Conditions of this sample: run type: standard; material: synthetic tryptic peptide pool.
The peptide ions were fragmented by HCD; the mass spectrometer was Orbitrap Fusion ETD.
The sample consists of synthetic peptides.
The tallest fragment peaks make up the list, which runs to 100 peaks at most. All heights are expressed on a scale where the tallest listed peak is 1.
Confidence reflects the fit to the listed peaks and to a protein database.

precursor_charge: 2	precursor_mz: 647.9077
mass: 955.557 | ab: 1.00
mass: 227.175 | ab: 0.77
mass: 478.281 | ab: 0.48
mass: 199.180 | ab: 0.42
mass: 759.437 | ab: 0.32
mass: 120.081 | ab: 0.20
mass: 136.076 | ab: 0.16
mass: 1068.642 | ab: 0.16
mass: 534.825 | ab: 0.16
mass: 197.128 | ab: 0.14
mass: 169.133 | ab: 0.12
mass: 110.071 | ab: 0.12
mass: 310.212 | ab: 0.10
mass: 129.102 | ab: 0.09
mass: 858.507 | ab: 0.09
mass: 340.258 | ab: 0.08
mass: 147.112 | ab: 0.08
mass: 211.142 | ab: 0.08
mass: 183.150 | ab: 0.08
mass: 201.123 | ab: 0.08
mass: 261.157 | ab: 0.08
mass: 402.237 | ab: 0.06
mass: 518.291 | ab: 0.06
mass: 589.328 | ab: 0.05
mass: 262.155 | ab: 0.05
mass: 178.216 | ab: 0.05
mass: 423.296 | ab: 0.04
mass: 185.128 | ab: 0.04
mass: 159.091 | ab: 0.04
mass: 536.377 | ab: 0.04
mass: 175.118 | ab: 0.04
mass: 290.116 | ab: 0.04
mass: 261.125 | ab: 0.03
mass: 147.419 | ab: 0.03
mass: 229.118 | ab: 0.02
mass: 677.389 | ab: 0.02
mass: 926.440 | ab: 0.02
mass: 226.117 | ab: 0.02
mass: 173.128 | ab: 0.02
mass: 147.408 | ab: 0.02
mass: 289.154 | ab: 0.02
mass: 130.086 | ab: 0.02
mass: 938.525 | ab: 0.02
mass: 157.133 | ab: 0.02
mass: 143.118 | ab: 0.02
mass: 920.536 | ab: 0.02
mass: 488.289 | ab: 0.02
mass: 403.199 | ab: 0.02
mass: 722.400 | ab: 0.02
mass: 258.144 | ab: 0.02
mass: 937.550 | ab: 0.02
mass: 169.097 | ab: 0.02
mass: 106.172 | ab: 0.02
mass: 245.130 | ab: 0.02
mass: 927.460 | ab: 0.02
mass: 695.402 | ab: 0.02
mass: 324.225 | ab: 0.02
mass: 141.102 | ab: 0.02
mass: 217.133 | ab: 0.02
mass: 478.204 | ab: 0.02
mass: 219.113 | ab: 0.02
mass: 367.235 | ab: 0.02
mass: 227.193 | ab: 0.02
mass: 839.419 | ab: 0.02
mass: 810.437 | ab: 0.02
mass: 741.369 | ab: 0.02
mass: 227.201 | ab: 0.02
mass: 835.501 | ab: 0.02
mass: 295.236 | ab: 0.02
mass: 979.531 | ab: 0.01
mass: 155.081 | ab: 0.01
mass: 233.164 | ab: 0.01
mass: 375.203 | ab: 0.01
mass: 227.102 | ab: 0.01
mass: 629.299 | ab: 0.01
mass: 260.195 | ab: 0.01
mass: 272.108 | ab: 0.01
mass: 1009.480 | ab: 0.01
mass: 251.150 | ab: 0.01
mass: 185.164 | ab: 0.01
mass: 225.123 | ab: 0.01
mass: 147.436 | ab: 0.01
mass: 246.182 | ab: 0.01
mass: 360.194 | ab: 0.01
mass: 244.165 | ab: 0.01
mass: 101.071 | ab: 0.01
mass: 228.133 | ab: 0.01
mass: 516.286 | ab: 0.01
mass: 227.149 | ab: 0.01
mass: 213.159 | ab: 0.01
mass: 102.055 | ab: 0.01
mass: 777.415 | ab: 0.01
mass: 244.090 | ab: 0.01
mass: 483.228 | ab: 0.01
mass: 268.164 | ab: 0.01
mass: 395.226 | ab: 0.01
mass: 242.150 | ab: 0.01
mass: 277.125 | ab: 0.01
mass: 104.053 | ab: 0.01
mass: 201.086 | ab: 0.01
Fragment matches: 147.112 -> y1+; 261.157 -> y2+; 518.291 -> y5+; 589.328 -> y6+; 759.437 -> y8+; 858.507 -> y9+; 955.557 -> y10+; 478.281 -> y10++; 1068.642 -> y11+; 534.825 -> y11++; 227.175 -> b2+; 340.258 -> b3+; 536.377 -> b5+; 129.102 -> y1-H2O+; 130.086 -> y1-NH3+; 937.550 -> y10-H2O+; 938.525 -> y10-NH3+; 199.180 -> a2+; 169.133 -> PV-CO internal; 173.128 -> SL-CO internal; 183.150 -> LP-CO internal; 185.164 -> VL-CO internal; 197.128 -> PV internal; 201.123 -> SL internal; 211.142 -> LP internal; 213.159 -> VL internal; 228.133 -> LN internal; 242.150 -> LGA internal; 258.144 -> GSL internal; 310.212 -> LPV internal; 324.225 -> LLP internal; 367.235 -> PVLG internal; 423.296 -> LLPV internal
Suggested sequence: LLLPVLGAGSLNK - near certain
Elemental formula: C60H107N15O16; Monoisotopic mass: 1293.8020 Da; Precursor mass error: -0.9 ppm; Matched intensity: 74%; Precursor neutral mass: 1293.801 Da; Peptide ends: one end was not made by the enzyme; Order not shown by the fragments: L6-G7, G9-L11